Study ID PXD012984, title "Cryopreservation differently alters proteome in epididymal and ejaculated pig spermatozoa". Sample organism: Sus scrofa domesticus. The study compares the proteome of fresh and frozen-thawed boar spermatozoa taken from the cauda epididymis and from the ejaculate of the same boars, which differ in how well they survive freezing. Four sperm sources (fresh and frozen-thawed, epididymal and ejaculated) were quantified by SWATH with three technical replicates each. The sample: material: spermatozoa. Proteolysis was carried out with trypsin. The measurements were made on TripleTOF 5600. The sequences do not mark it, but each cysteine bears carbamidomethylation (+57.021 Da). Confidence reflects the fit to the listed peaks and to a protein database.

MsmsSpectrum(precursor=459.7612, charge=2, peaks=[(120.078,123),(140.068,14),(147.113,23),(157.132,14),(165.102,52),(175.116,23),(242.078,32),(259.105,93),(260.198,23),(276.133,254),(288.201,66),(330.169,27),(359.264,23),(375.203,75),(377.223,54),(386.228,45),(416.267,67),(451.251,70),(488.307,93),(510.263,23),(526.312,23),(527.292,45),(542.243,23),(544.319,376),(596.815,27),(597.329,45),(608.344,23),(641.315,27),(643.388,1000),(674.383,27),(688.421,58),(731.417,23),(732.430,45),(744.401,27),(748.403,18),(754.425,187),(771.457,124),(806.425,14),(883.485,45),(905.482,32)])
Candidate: FQVQQLR, probability 99%
Formula: C41H67N13O11; Theoretical neutral mass: 917.5083 Da; Error: -0.5 ppm; Cleavages seen: 6 of 6; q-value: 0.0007; Neutral mass: 917.508 Da; Residues the ladder does not order: none
Fragment annotation:
120.078  imm(F)
175.116  y1
259.105  b2-NH3
276.133  b2
288.201  y2
375.203  b3
386.228  y6++
416.267  y3
451.251  parent-NH3++
526.312  y4-H2O
527.292  y4-NH3
544.319  y4
643.388  y5
744.401  b6
754.425  y6-NH3
771.457  y6